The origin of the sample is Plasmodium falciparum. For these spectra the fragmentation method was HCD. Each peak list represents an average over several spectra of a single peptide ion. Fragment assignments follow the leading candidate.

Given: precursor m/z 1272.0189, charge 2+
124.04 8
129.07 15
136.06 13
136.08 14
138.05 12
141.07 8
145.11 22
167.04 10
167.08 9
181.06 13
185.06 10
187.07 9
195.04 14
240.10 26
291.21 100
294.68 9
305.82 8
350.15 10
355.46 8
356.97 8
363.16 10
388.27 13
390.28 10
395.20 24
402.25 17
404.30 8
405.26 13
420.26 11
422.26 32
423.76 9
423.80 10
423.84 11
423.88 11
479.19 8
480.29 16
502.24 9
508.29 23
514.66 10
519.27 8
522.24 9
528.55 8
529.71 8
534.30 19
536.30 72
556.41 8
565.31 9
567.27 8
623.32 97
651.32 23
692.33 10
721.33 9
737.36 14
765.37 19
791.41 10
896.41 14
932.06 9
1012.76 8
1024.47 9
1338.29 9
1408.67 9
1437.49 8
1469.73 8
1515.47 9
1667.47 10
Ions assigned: y1 +K[iTRAQ4plex] = 291.21 | y2 +M = 422.26 | y3 +N = 536.30 | y4 +D = 651.32 | y5 +N = 765.37 | y6 +M = 896.41 | y7 +Q = 1024.47 | b2 +[iTRAQ4plex]-SY = 395.20 | b3 +L = 508.29 | b4 +D = 623.32 | b5 +N = 737.36 | y3-NH3 = 519.27 | a3 = 480.29 | imm. Y = 136.08 | tag ion = 145.11
Candidate sequences:
1. [iTRAQ4plex]-SYLDNNEENS[Phospho]EQMNDNMK[iTRAQ4plex]: firm, 99%
Elemental formula: C93[13C]6H156N27[15N]2O43PS2; Calculated monoisotopic mass: 2542.0233 Da; Intensity explained: 49%; Cleavages seen: 11 of 17